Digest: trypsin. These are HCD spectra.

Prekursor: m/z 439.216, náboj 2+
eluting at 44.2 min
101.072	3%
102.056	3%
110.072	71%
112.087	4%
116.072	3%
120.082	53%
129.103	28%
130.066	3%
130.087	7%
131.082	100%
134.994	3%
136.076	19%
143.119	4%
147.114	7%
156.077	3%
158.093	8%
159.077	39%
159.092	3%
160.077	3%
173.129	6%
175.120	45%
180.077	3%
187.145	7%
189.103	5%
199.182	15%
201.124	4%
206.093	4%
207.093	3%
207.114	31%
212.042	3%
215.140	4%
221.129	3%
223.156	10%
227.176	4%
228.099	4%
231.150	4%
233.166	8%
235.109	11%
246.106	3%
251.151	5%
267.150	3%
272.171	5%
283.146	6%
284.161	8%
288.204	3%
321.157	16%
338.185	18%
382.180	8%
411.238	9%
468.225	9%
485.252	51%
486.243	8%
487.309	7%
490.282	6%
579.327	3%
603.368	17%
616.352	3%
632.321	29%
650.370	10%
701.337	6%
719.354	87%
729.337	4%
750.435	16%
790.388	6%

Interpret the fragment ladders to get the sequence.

The precursor at m/z 439.216, charge 2+, has a neutral mass of 876.417 Da.

y-ion ladder, read starting at the C-terminus, from H2O plus a proton (19.018):
y1 175.120: +156.102 = R
y2 338.185: +163.065 = Y
y3 485.252: +147.067 = F
y4 632.321: +147.069 = F
y5 719.354: +87.033 = S
y6 790.388: +71.034 = A
Difference between MH+ and the last y ion: 87.04 = S

b series (read from the N-terminus; start 1.007, a proton):
b2 159.077: +158.070 = tentatively A + S, or G + T, order unknown
b3 246.106: +87.029 = S

SASFFYR is the matched peptide, and its calculated mass is 876.413 Da.

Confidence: secure, 99%
Ions assigned:
immonium R-NH3: 112.09
immonium F: 120.08
a2: 131.08
immonium Y: 136.08
y1-NH3: 158.09
b2: 159.08
y1: 175.12
internal SF-CO: 207.11
b3-H2O: 228.10
internal SF: 235.11
b3: 246.11
y2-NH3: 321.16
y2: 338.19
internal SFF: 382.18
y3-NH3: 468.23
y3: 485.25
y4: 632.32
y5-H2O: 701.34
y5: 719.35
y6: 790.39